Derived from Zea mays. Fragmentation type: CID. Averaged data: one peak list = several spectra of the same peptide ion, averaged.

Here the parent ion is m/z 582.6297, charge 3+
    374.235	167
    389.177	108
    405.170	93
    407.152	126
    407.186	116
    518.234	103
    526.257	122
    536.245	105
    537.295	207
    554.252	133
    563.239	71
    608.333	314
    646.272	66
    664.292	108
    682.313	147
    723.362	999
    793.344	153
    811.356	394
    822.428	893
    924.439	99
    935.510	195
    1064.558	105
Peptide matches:
  FTSAFQEIVDAYGVAK - almost certain
Formula: C81H120N18O25 | Explained intensity: 95% | Order taken from the database: F1-A4, G13-K16
Annotation:
  374.235 y4
  537.295 y5
  608.333 y6
  723.362 y7
  822.428 y8
  935.510 y9
  1064.558 y10
  407.186 b4
  554.252 b5
  682.313 b6
  811.356 b7
  924.439 b8
  389.177 b4-H2O
  536.245 b5-H2O
  664.292 b6-H2O
  793.344 b7-H2O
  526.257 a5
  405.170 int FQE
  407.152 int DAYG